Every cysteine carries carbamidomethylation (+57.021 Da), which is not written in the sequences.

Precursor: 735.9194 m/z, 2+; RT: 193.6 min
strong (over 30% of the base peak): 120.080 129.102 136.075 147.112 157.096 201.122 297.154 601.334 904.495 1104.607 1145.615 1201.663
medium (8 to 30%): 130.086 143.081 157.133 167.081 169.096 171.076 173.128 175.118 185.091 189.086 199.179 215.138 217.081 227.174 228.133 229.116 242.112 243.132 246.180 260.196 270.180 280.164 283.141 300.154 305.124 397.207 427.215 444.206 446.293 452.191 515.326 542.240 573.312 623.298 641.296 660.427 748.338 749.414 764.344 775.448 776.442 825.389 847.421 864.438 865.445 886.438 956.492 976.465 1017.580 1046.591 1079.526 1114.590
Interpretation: [Carbamyl]-ILPSLEDTLSLVK - 99%
PTMs: carbamylation on the N-terminus; Theoretical neutral mass: 1469.8341 Da; Mass error: -6.7 ppm; Protein match: tRNA-dihydrouridine(20) synthase [NAD(P)+]-like (DUS2, Q9NX74); Location: 158-170; Neutral mass: 1469.824 Da; Order taken from the database: T8-L9, S10-L11
Explained peaks: b1 157.096; y11 1201.663; a1 129.102; y11++ 601.334; y10 1104.607; y8 904.495; y1 147.112; int. SL 201.122; y9 1017.580; y7 775.448; int. PS 185.091; b2 270.180; y1-NH3 130.086; y4 446.293; int. SL-CO 173.128; int. PSLED 542.240; int. PSLE 427.215; y6 660.427; int. DT 217.081; int. PS-H2O 167.081; int. TL 215.138; y2 246.180; int. LE 243.132; int. DT-CO 189.086

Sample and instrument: The sample derives from Homo sapiens. Conditions of this sample: run type: fraction series; strain: HEK293; material: cells; dose: 1 mg peptide; fraction: 01. The protein sample was treated with trypsin for digestion. MS/MS fragmentation: HCD.